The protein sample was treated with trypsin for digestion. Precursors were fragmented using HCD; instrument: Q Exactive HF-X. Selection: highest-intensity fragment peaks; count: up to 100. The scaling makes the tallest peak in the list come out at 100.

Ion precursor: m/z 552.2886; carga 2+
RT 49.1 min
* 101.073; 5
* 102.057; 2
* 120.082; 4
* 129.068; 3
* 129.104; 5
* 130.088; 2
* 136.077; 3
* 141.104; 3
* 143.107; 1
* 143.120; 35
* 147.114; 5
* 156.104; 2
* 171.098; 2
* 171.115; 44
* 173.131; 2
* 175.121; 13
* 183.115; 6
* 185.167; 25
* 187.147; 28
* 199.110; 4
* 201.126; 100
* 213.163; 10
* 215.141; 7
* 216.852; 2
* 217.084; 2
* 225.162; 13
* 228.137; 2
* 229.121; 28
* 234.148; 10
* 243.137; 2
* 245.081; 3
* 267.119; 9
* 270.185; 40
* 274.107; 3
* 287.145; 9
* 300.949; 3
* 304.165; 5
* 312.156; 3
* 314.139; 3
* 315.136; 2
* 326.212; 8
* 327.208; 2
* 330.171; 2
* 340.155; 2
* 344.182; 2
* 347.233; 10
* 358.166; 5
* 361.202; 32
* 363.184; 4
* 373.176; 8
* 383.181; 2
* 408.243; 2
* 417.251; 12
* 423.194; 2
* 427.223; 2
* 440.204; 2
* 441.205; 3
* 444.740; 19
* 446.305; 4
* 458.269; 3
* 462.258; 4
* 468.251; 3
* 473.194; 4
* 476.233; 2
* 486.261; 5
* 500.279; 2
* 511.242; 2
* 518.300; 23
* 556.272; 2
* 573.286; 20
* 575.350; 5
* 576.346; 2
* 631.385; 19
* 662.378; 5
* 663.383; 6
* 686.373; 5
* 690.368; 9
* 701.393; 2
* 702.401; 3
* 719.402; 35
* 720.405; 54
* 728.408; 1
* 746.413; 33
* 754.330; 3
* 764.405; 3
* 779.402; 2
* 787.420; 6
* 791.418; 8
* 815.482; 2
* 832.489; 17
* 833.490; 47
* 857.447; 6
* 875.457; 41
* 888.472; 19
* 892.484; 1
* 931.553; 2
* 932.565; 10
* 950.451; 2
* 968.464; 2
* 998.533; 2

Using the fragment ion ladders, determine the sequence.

The uncharged mass of the precursor at m/z 552.2886 (2+) is 1102.563 Da.

y series, read from the C-terminus, starting from water plus a proton (19.018):
y1 175.121: +156.103 = R
y2 304.165: +129.044 = E
y3 417.251: +113.086 = L/I
y4 518.300: +101.049 = T
y5 631.385: +113.085 = L/I
y6 746.413: +115.028 = D
y7 875.457: +129.044 = E
Going from the last y ion to the whole peptide (MH+): 228.11 = perhaps D + L/I, or E + V, or M + P (order unknown)

Take a proton (1.007) as the start and read the b series from the N-terminus:
b2 229.121: +228.114 = perhaps D + L/I, or E + V (order unknown)
b3 358.166: +129.045 = E
b4 473.194: +115.028 = D

That gives <228.114>EDLTLER; these steps do not settle the rest. L is written for L/I.

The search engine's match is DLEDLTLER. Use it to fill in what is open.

- DL: calculated 228.111, observed 228.114
The whole peptide comes to 1102.551 Da, against 1102.563 measured.

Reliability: very strong
Peaks accounted for:
* 102.057 = immonium E
* 175.121 = y1
* 201.126 = a2
* 229.121 = b2
* 304.165 = y2
* 330.171 = a3
* 340.155 = b3-H2O
* 358.166 = b3
* 417.251 = y3
* 473.194 = b4
* 486.261 = y8-NH3(2+)
* 518.300 = y4
* 631.385 = y5
* 728.408 = y6-H2O
* 746.413 = y6
* 857.447 = y7-H2O
* 875.457 = y7
Probably mixed in: TIPTDLVGMR, charge 2, m/z 551.81; its peaks: b2 215.141, y3 363.184, y4 462.258, y6 690.368, y7 791.418, y8 888.472